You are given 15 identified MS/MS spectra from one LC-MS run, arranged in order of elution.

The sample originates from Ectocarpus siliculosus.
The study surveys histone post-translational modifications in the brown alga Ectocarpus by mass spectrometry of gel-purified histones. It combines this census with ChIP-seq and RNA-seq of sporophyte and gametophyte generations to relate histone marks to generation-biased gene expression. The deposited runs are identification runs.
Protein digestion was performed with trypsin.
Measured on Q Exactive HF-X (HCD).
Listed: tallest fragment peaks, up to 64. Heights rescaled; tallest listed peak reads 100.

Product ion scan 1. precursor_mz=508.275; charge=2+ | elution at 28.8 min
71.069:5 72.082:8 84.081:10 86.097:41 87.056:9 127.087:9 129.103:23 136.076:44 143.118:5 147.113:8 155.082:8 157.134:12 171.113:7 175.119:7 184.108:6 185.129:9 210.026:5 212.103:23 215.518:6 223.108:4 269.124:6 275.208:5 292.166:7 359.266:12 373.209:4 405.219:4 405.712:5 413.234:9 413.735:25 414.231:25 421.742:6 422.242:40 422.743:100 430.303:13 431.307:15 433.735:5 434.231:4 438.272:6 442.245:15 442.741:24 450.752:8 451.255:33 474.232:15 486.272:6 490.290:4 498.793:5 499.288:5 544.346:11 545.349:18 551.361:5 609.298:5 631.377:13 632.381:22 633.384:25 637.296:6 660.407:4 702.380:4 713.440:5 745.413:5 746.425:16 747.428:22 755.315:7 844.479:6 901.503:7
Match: LAEAAADAGVK (fairly confident, 90%)
Species: Ectocarpus siliculosus
Peak assignments:
y1 147.113
y8 702.380
b2 185.129
y1-H2O 129.103
a2 157.134
immonium V 72.082
immonium K-NH3 84.081
immonium L/I 86.097

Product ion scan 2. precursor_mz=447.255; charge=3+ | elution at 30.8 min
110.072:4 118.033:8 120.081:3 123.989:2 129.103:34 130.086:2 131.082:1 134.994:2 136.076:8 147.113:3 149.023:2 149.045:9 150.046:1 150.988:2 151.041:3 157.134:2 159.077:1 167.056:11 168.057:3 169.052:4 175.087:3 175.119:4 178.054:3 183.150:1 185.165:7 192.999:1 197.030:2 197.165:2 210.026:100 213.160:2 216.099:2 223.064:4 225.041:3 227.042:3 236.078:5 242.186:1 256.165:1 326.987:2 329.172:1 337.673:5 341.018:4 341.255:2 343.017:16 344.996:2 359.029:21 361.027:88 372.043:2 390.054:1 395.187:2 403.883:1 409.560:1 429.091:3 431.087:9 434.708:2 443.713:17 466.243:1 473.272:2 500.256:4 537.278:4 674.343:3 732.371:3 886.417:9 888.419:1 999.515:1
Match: IKVIPDHAQYR (fairly confident, 90%)
Species: Ectocarpus siliculosus
Peak assignments:
y1 175.119
y3 466.243
y4 537.278
y5 674.343
y5^2 337.673
y6^2 395.187
y7 886.417
y7^2 443.713
y8 999.515
y8^2 500.256
y10^3 409.560
b2 242.186
b3 341.255
y7-H2O^2 434.708
immonium H 110.072
immonium Y 136.076

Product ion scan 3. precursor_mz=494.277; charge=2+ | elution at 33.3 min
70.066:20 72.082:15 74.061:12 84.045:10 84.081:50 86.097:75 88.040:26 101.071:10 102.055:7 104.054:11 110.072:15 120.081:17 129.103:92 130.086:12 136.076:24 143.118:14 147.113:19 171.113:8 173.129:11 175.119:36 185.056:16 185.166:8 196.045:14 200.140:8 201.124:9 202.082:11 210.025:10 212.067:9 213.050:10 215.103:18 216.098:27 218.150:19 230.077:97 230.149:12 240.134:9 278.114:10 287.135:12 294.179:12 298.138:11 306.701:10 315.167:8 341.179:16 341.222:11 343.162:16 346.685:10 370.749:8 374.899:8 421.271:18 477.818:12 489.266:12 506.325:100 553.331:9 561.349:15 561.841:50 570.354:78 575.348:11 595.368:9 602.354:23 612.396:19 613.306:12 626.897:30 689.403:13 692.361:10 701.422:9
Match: TNAVIDGAVK (fairly confident, 95%)
Species: Ectocarpus siliculosus
Peak assignments:
y1 147.113
y5 489.266
y6 602.354
y7 701.422
b2 216.098
b3 287.135
y1-H2O 129.103
y1-NH3 130.086
a1 74.061
immonium V 72.082
immonium K-NH3 84.081
immonium L/I 86.097
immonium D 88.040

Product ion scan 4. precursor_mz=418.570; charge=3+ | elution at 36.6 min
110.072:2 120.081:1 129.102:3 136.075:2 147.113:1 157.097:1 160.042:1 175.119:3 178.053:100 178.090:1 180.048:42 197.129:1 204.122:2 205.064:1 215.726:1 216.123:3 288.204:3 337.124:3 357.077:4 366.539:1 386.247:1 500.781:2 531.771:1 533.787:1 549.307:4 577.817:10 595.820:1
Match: VGPNDRVVELR (fairly confident, 90%)
Species: Ectocarpus siliculosus
Peak assignments:
y1 175.119
y2 288.204
y6^2 386.247
y8^2 500.781
y9^2 549.307
y9^3 366.539
y10^2 577.817
b2 157.097
a2 129.102

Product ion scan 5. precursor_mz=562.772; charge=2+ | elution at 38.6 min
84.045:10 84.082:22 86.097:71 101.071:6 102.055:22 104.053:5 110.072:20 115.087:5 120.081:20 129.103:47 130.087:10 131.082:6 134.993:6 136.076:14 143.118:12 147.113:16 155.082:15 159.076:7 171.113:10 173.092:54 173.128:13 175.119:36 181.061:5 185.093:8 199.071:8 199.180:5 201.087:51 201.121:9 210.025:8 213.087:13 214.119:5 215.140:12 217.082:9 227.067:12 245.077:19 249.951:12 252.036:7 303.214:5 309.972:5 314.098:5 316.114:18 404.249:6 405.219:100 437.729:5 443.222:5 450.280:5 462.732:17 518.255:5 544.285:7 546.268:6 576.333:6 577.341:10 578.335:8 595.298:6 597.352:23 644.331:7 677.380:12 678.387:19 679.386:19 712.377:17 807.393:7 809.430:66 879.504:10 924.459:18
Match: AEDPDFFKR (confident, 99%)
Species: Ectocarpus siliculosus
Peak assignments:
y1 175.119
y2 303.214
y3 450.280
y4 597.352
y5 712.377
y6 809.430
y6^2 405.219
y7 924.459
y7^2 462.732
b2 201.087
b3 316.114
a2 173.092
int DP-CO 185.093
int DP 213.087
int ED-CO 217.082
int ED-H2O 227.067
int ED 245.077
immonium E-H2O 84.045
immonium K-NH3 84.082
immonium E 102.055
immonium F 120.081

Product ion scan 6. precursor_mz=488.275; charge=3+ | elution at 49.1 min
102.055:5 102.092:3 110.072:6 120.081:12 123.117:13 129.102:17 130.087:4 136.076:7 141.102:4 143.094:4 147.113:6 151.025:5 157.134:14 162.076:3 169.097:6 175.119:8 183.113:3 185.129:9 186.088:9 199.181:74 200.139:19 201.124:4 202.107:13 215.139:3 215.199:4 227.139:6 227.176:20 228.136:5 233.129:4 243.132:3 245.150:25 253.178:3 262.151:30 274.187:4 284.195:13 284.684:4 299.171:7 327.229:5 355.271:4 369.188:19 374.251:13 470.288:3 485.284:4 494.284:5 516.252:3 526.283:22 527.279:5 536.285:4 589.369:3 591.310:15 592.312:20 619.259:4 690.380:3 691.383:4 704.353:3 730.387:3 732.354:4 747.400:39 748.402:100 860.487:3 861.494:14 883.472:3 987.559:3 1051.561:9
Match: LANLPAFM[+15.9949]VTNKK (fairly confident, 90%)
Species: Ectocarpus siliculosus
Peak assignments:
y1 147.113
y5 589.369
y7 883.472
y9 1051.561
y9^2 526.283
b2 185.129
b3 299.171
y1-H2O 129.102
y1-NH3 130.087
y9-CH4SO 987.559
y9-CH4SO^2 494.284
a2 157.134
immonium F 120.081
Likely interfering peptide: IIGVTIDSR, charge 2, m/z 487.29; its peaks: y1 175.119, b2 227.176, y2 262.151, b3 284.195, y5 591.310, y6 690.380, y7 747.400, y8 860.487

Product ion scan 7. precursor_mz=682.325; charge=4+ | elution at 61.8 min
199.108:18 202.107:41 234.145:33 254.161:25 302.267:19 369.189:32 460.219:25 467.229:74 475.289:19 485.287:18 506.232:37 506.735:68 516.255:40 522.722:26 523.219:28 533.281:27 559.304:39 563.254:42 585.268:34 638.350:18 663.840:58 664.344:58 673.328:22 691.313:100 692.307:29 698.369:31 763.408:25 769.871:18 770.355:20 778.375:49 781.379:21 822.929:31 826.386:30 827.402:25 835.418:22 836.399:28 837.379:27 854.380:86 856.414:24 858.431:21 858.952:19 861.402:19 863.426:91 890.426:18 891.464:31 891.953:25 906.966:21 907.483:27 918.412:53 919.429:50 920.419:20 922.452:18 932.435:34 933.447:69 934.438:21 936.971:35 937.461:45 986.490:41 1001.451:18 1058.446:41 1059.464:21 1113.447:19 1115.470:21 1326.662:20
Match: QRYDQYFGINDPDKGGSFYLQSK (fairly confident, 90%)
Species: Ectocarpus siliculosus
Peak assignments:
y2 234.145
y4 475.289
y5 638.350
y9 986.490
y12 1326.662
y12^2 663.840
y14^2 778.375
y16^2 863.426
y17^2 936.971
b4 563.254
b5 691.313
b6 854.380
b7 1001.451
y14-NH3^2 769.871
b11-NH3^2 692.307
a6 826.386
y12^2 13C 664.344

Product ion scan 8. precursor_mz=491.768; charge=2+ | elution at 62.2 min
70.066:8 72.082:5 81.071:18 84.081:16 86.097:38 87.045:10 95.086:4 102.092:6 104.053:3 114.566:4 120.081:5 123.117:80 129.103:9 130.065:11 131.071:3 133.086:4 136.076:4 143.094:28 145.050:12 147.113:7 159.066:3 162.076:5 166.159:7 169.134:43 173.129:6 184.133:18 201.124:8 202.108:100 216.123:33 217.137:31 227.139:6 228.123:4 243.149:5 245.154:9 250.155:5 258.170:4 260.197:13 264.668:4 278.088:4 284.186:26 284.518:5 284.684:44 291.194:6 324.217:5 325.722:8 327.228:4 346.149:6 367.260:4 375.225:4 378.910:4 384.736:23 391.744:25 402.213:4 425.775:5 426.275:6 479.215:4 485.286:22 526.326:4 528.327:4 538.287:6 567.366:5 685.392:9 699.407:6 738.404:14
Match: LMSIYDLK (fairly confident, 90%)
Species: Ectocarpus siliculosus
Peak assignments:
y1 147.113
y2 260.197
y3 375.225
y4 538.287
y6 738.404
y1-H2O 129.103
a2 217.137
immonium K-NH3 84.081
immonium L/I 86.097
immonium M 104.053
immonium Y 136.076

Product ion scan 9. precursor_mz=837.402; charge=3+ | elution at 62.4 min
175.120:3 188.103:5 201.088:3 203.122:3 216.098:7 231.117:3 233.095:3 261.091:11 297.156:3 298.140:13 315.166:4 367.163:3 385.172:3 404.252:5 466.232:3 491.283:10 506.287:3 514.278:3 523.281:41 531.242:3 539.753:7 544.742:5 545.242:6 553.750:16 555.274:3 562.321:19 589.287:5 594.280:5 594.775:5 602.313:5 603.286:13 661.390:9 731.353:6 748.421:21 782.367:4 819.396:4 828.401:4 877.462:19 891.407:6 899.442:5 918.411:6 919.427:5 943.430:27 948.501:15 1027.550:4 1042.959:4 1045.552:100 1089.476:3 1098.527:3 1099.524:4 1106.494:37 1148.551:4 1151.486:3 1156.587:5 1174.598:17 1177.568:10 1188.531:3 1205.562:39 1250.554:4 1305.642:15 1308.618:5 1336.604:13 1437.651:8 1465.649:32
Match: NTVMREPDYVMEPAESVASSAVK (confident, 99%)
Species: Ectocarpus siliculosus
Peak assignments:
y4 404.252
y5 491.283
y6 562.321
y7 661.390
y8 748.421
y9 877.462
y10 948.501
y11 1045.552
y11^2 523.281
y12 1174.598
y13 1305.642
y20^2 1098.527
b2 216.098
b3 315.166
b5 602.313
b6 731.353
b7 828.401
b8 943.430
b9 1106.494
b9^2 553.750
b10 1205.562
b10^2 603.286
b11 1336.604
b12 1465.649
y11-H2O 1027.550
y11-H2O^2 514.278
y12-H2O 1156.587
b3-H2O 297.156
b3-NH3 298.140
b9-NH3 1089.476
b9-H2O^2 544.742
b9-NH3^2 545.242
b10-NH3 1188.531
b10-H2O^2 594.280
b10-NH3^2 594.775
a2 188.103
a10 1177.568
a11 1308.618
a12 1437.651
int AE 201.088
int VM-CO 203.122
int VM 231.117
int ME-CO 233.095
int ME 261.091
int PAES 385.172
int PAESVA 555.274

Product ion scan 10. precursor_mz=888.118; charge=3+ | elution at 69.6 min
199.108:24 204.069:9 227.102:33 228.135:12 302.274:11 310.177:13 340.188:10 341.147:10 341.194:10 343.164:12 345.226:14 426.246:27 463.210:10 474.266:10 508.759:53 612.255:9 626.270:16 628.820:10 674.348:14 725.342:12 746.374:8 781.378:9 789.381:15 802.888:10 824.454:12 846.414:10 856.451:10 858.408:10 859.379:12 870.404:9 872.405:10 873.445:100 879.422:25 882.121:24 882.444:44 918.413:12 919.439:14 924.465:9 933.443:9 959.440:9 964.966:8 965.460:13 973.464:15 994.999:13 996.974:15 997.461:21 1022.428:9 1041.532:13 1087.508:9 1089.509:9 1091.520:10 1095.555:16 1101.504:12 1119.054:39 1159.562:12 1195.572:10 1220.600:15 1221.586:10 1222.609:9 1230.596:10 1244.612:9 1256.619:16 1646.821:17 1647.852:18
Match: TPARPPAFGFITFQDARDAEEAVR (fairly confident, 90%)
Species: Ectocarpus siliculosus
Peak assignments:
y3 345.226
y4 474.266
y6 674.348
y7 789.381
y9^2 508.759
y20^2 1119.054
b2 199.108
b4 426.246
b15 1646.821
b18^2 994.999
b21^2 1159.562
b23^2 1244.612
precursor-H2O^3 882.121
precursor-NH3^3 882.444

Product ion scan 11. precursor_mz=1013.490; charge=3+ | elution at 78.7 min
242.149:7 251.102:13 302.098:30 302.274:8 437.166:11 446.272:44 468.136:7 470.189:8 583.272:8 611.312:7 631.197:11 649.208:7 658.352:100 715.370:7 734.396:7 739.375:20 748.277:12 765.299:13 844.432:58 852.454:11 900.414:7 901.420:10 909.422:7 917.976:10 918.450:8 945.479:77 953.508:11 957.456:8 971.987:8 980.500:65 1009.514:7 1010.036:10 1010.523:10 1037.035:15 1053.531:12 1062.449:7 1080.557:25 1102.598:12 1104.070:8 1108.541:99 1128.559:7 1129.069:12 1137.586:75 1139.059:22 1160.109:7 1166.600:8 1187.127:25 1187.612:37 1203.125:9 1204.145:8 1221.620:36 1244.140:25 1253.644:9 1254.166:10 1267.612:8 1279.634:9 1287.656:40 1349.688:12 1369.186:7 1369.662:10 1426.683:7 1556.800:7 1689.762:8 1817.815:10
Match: GEDYSNVNSLPRDELQIYTWPDATVR (confident, 99%)
Species: Ectocarpus siliculosus
Peak assignments:
y4 446.272
y6 658.352
y7 844.432
y8 945.479
y9 1108.541
y10 1221.620
y10^2 611.312
y11 1349.688
y16^2 980.500
y17^2 1037.035
y18^2 1080.557
y19^2 1137.586
y20^2 1187.127
y21^2 1244.140
y22^2 1287.656
y23^2 1369.186
y24^2 1426.683
b3 302.098
b7 765.299
b15 1689.762
b16 1817.815
b16^2 909.422
y16-NH3^2 971.987
y19-H2O^2 1128.559
y19-NH3^2 1129.069
b6-NH3 649.208
b7-NH3 748.277
b10-NH3 1062.449
b16-H2O^2 900.414
b17-NH3^2 957.456
int LQ 242.149
int YS 251.102
int PRDELQ 739.375

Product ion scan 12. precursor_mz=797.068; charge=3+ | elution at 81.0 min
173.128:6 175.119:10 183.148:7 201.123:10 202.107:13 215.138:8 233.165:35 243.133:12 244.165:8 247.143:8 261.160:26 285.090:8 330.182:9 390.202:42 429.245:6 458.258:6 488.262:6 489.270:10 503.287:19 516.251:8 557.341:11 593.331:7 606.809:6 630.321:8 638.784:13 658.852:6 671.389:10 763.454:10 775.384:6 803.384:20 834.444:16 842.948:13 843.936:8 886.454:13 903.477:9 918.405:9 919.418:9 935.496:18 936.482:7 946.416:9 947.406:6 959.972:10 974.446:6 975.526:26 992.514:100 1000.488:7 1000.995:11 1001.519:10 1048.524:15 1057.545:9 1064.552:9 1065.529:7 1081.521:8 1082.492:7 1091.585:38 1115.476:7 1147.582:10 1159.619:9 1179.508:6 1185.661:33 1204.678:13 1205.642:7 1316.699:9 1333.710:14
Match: GGLGSVM[+15.9949]SPDGVMPLPDFRELAK (fairly confident, 90%)
Species: Ectocarpus siliculosus
Peak assignments:
y6 763.454
y8 975.526
y8^2 488.262
y10 1185.661
y10^2 593.331
y11 1316.699
y11^2 658.852
y15^2 842.948
y16^2 886.454
y17^2 959.972
y20^2 1081.521
y2-NH3 201.123
y18-H2O^2 1000.488
y18-NH3^2 1000.995

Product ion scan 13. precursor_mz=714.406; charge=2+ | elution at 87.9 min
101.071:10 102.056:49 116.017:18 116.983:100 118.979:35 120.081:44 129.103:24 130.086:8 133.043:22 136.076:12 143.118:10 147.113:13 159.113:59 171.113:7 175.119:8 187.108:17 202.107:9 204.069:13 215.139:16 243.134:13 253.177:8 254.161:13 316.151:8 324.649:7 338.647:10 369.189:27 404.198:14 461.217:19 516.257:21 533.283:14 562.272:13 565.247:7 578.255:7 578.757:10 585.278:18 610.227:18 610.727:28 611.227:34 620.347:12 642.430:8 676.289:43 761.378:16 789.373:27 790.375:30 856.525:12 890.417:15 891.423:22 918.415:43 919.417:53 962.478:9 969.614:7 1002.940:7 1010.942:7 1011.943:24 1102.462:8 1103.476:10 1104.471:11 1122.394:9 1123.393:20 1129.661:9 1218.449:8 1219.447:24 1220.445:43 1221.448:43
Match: AVQC[+57.0215]LDVLAAVLR (fairly confident, 90%)
Species: Ectocarpus siliculosus
Peak assignments:
y1 175.119
y6 642.430
y8 856.525
y9 969.614
b2 171.113
y11-H2O^2 620.347
a2 143.118
immonium Q 101.071
immonium C(cam) 133.043

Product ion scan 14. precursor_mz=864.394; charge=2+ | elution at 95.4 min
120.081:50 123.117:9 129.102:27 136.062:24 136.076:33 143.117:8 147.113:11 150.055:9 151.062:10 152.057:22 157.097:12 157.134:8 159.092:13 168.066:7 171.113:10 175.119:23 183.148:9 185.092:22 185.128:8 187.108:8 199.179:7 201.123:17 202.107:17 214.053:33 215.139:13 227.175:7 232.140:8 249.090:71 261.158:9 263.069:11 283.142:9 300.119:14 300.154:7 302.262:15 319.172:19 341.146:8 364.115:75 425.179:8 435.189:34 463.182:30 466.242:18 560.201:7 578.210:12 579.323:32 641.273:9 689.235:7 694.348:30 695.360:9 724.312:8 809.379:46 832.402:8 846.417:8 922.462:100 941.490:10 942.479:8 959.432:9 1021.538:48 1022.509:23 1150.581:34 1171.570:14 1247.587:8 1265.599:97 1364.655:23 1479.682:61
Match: TM[+15.9949]DVDEVIDDLFSGR (confident, 99%)
Species: Ectocarpus siliculosus
Peak assignments:
y1 175.119
y2 232.140
y3 319.172
y4 466.242
y5 579.323
y6 694.348
y7 809.379
y8 922.462
y9 1021.538
y10 1150.581
y11 1265.599
y12 1364.655
y13 1479.682
b2 249.090
b3 364.115
b4 463.182
b5 578.210
y11-H2O 1247.587
b2-CH4SO 185.092
b3-CH4SO 300.119
b5-H2O 560.201
b6-H2O 689.235
a4 435.189
int LF 261.158
int M[+15.9949]D 263.069
immonium F 120.081

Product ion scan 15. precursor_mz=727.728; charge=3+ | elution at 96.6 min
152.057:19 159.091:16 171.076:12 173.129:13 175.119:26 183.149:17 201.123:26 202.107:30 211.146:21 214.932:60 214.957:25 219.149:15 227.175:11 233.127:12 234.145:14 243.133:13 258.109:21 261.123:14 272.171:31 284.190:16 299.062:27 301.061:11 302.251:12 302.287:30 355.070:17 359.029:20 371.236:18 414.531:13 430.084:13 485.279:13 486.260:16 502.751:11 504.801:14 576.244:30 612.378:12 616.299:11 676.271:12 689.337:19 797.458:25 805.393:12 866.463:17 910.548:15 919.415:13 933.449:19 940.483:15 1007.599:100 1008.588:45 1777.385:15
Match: STSPIPYWELPLANQLVPR (fairly confident, 90%)
Species: Ectocarpus siliculosus
Peak assignments:
y1 175.119
y2 272.171
y3 371.236
y5 612.378
y7 797.458
y8 910.548
y9 1007.599
b5 486.260
b2-H2O 171.076
b3-H2O 258.109
int PYWE 576.244
immonium W 159.091